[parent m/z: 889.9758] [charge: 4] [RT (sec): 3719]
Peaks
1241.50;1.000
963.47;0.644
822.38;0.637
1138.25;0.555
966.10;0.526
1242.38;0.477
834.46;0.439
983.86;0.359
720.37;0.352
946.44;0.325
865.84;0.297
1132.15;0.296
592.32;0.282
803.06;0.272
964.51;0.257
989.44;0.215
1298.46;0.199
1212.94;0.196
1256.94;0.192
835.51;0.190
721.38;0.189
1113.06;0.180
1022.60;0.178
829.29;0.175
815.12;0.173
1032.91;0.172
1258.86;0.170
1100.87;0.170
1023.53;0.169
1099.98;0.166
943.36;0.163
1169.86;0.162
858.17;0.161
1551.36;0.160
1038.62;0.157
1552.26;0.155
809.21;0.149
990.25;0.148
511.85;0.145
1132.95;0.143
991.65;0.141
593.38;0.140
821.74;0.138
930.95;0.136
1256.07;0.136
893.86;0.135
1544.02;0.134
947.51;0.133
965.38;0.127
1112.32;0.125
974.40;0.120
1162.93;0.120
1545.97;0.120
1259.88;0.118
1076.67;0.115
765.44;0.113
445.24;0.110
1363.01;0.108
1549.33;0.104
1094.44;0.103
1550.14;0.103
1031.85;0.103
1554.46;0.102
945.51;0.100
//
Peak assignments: 445.24 y4, 592.32 y5 +F, 720.37 y7 +GA, 834.46 y8 +N, 963.47 y9 +E, 893.86 y17++, 991.65 b19++, 1112.32 b21++ +LK, 1212.94 b23++ +NS, 1241.50 b24++ +G, 945.51 y9-H2O, 946.44 b27+++ or y9-NH3, 989.44 y29+++ or b29+++, 593.38 y5 iso1, 721.38 y7 iso1, 835.51 y8 iso1, 964.51 y9 iso1
Candidate: KSDFNGLNNVLVIELGGNPLKNSGIENGAFQGLK [secure]
Elemental formula: C157H254N44O50
Precursor mass error: +1.6 ppm
Bonds covered: 10 of 33
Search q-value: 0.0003
Species: Mus musculus
Order not fixed by the main ion series: K1-G17, N18-P19, L20-K21, N22-S23, G28-A29, Q31-K34

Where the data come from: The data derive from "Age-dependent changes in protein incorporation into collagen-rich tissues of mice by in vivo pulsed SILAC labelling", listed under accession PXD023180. Material from Mus musculus was analysed. Protease: trypsin. How were the ions fragmented? By CID. MS2 resolution: low (0.5 m/z tolerance).